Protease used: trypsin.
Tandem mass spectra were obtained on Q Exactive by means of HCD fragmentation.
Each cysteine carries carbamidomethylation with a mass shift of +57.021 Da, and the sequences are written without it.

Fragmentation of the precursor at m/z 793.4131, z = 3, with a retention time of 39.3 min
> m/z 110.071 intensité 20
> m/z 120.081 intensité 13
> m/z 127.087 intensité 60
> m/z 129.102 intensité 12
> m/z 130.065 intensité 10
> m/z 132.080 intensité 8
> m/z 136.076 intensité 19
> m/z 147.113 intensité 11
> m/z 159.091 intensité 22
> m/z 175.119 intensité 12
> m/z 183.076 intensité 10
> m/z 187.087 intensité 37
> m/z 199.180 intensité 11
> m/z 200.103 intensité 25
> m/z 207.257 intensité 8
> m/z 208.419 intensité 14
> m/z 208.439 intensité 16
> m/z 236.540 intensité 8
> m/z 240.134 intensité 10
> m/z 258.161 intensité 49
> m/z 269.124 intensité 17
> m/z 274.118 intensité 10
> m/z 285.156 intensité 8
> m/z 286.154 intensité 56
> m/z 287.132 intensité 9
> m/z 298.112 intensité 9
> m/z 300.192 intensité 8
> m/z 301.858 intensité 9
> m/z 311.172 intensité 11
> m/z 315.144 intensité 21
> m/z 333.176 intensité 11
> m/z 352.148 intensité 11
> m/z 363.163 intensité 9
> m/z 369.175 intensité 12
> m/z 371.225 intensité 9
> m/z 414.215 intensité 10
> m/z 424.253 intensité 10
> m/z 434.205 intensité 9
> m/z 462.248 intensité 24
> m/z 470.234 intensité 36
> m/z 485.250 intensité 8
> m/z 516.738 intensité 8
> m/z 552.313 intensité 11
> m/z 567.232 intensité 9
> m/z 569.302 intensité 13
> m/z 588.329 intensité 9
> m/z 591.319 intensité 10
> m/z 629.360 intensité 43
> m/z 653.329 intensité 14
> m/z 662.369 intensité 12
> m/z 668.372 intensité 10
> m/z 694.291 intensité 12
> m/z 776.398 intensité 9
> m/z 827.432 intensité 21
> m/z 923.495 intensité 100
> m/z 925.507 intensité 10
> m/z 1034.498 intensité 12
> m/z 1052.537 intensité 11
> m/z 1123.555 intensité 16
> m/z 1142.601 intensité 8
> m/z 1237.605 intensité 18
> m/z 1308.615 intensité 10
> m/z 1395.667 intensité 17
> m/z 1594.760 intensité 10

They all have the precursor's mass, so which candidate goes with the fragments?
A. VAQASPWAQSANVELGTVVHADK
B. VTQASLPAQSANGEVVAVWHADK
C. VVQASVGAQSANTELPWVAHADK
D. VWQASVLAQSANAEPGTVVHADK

D (VWQASVLAQSANAEPGTVVHADK).

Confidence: 99%
Fragment annotation:
147.113  y1
333.176  y3
470.234  y4
569.302  y5
285.156  y5++
668.372  y6
923.495  y9
462.248  y9++
1052.537  y10
1123.555  y11
1237.605  y12
1395.667  y14
1594.760  y16
286.154  b2
414.215  b3
485.250  b4
129.102  y1-H2O
653.329  b6-H2O
258.161  a2
200.103  int QA
269.124  int QAS-H2O
287.132  int QAS
300.192  int SVL
315.144  int WQ
371.225  int ASVL
591.319  int PGTVVH
110.071  immonium H
159.091  immonium W